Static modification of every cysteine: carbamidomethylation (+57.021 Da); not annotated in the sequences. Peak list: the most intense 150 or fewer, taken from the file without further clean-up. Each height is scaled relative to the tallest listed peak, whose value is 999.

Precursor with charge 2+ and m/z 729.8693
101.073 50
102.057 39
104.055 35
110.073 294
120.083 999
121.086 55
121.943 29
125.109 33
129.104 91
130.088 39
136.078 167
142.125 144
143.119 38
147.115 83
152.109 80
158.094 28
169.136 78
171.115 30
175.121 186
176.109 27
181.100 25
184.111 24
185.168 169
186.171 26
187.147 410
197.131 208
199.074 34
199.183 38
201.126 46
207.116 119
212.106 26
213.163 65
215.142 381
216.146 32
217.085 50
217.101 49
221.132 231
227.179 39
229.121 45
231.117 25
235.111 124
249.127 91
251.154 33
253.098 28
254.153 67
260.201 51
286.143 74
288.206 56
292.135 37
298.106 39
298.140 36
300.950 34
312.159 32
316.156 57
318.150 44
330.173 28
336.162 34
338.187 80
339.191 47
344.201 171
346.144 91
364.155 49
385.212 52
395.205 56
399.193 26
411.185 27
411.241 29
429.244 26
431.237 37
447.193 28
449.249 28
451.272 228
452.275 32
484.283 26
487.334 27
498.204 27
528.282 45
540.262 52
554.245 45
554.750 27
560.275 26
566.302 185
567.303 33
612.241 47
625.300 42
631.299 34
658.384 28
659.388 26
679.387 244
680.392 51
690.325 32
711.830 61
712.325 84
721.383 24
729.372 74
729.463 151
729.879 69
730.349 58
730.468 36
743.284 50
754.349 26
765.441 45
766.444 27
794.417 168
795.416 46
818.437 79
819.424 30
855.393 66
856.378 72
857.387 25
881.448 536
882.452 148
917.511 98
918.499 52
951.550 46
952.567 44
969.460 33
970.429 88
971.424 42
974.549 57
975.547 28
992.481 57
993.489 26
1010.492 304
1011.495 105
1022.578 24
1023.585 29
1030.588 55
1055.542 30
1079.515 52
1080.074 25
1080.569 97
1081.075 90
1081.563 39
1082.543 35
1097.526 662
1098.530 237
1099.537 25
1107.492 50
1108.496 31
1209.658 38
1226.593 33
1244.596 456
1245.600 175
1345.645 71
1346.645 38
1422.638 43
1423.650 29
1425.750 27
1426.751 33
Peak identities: y1 (175.121), y2 (288.206), y3 (451.272), y4 (566.302), y5 (679.387), y6 (794.417), y7 (881.448), y8 (1010.492), y9 (1097.526), y10 (1244.596), y11 (1345.645), b2 (215.142), b4 (449.249), y1-NH3 (158.094), y8-H2O (992.481), y9-H2O (1079.515), y9-H2O^2 (540.262), y10-H2O (1226.593), b2-H2O (197.131), b3-H2O (344.201), b4-H2O (431.237), b5-H2O (560.275), a2 (187.147), int. SE-H2O (199.074), int. DI-CO (201.126), int. FS-CO (207.116), int. SE (217.085), int. FS-H2O (217.101), int. TF-CO (221.132), int. DI (229.121), int. TF-H2O (231.117), int. FS (235.111), int. TF (249.127), int. TFS-H2O (318.150), int. TFS (336.162), int. FSE-H2O (346.144), int. FSE (364.155), imm E (102.057), imm F (120.083), imm Y (136.078), imm F M+1 (121.086), b2 M+1 (216.146), y3 M+1 (452.275), y4 M+1 (567.303), y5 M+1 (680.392), y6 M+1 (795.416), y7 M+1 (882.452), y8-H2O M+1 (993.489), y8 M+1 (1011.495), y9 M+1 (1098.530), y9 M+2 (1099.537), y10 M+1 (1245.600), y11 M+1 (1346.645)
Proposed sequence: LTFSESDIDYLR (secure)
Molecular formula: C65H99N15O23
Calculated monoisotopic mass: 1457.7038 Da
Precursor mass error: +13.9 ppm
Matched intensity: 62%
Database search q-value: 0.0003
Protein: Nicotinate phosphoribosyltransferase (RAK27_09005, A0AAW9K3K9)
Residues: 66-77
Protein's organism: Carnobacterium maltaromaticum
Precursor neutral mass: 1457.724 Da
Probably co-isolated: VDTLLVTDDAGVLK/2 at m/z 729.92, with y1 (147.115), y2 (260.201), b3 (316.156), y5 (487.334), y8 (818.437), y9 (917.511), y10 (1030.588)

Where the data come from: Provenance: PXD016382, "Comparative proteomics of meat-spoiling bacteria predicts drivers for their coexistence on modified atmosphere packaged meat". The sample: material: bacterial cells; medium: meat simulation medium; time: exponential growth phase. Proteins were cut into peptides with trypsin. Instrument: Q Exactive HF-X, HCD.